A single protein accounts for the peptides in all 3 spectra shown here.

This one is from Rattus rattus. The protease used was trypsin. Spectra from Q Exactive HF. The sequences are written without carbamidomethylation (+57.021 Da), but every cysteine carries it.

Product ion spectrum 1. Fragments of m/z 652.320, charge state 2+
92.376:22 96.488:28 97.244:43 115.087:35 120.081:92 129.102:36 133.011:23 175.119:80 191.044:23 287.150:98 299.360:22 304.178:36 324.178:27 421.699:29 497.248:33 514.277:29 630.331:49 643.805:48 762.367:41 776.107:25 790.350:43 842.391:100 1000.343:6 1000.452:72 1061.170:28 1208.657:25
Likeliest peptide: FRSAPACPQNR
Match confidence: near certain, 99%
Other candidates: none in contention
Peaks accounted for: immonium F 120.081 | y1 175.119 | b2-NH3 287.150 | b2 304.178 | y7++ 421.699 | y4-NH3 497.248 | y4 514.277 | b6 630.331 | precursor-NH3++ 643.805 | y7 842.391 | y9 1000.452

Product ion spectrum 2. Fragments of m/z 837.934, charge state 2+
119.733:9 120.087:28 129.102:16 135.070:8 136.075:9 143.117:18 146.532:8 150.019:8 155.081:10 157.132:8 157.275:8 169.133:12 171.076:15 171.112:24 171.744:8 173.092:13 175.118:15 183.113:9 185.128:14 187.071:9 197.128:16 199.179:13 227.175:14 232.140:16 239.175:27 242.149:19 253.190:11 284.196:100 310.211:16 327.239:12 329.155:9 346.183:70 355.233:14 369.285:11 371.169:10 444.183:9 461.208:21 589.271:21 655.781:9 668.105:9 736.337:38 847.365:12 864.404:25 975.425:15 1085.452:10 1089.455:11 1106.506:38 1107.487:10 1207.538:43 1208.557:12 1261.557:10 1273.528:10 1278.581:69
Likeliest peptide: LGLLATNQQFQDNGR
Match confidence: near certain, 99%
Other candidates: none in contention
Peaks accounted for: a2 143.117 | int AT-H2O 155.081 | int LA-CO 157.132 | b2 171.112 | int AT 173.092 | y1 175.118 | int LA 185.128 | int LL-CO 199.179 | int LL 227.175 | y2 232.140 | b3 284.196 | y3-NH3 329.155 | y3 346.183 | int GLLA 355.233 | int NQQ 371.169 | y4-NH3 444.183 | y4 461.208 | y5 589.271 | y6 736.337 | y7-NH3 847.365 | y7 864.404 | y8-NH3 975.425 | y9-NH3 1089.455 | y9 1106.506 | y10 1207.538 | y11-NH3 1261.557 | y11 1278.581

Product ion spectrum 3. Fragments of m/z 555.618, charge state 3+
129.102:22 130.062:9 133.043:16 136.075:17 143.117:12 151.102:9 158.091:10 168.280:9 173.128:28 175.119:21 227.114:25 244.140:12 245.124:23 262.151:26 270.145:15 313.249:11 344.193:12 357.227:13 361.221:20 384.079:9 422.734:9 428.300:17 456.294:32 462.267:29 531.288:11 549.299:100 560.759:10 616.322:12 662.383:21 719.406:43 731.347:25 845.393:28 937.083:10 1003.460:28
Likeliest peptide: SRIVCDNTGISTVSR
Match confidence: near certain, 99%
Other candidates: none in contention
Peaks accounted for: immonium C(cam) 133.043 | y1-NH3 158.091 | y1 175.119 | b2-NH3 227.114 | b2 244.140 | y2-NH3 245.124 | y2 262.151 | y3-NH3 344.193 | b3 357.227 | y3 361.221 | a4 428.300 | b4 456.294 | y4 462.267 | y5-H2O 531.288 | y5 549.299 | b5 616.322 | y6 662.383 | y7 719.406 | b6 731.347 | b7 845.393 | b9 1003.460

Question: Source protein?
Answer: Eosinophil peroxidase (Epx, D3ZSY4, Rattus norvegicus).

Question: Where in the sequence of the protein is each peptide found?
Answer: FRSAPACPQNR (286-296), LGLLATNQQFQDNGR (333-347), SRIVCDNTGISTVSR (673-687).

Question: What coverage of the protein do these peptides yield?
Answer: The coverage comes to 41 of 716 residues, or 6%.